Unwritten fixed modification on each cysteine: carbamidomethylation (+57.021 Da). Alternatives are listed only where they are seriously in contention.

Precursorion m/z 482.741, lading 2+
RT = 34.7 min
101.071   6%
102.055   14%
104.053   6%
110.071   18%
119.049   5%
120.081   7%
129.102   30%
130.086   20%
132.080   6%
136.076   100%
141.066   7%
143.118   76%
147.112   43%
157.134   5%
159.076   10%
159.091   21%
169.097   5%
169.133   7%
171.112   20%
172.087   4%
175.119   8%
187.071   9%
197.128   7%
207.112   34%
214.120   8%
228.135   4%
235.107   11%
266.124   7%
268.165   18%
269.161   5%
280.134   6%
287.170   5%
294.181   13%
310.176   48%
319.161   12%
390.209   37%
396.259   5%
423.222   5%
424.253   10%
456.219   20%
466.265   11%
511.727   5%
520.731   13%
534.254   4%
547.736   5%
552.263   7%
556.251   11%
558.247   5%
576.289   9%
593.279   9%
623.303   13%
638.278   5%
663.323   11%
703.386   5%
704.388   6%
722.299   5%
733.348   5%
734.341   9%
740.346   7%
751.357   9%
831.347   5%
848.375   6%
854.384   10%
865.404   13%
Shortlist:
1. VNQAEEFK - 0.99
PTMs: none
Theoretical neutral mass: 963.4662 Da
Cleavages seen: 7 of 7
Stretches of unproven order: none
Peak identities: Imm-Q 101.071, Imm-E 102.055, Imm-F 120.081, y1-H2O 129.102, y1-NH3 130.086, y1 147.112, b2 214.120, y2 294.181, y3 423.222, y4-H2O 534.254, y4 552.263, y5 623.303, y6-H2O 733.348, y6-NH3 734.341, y6 751.357, y7-NH3 848.375, y7 865.404

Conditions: Enzymatic digestion was performed using trypsin. Fragmentation was done with HCD.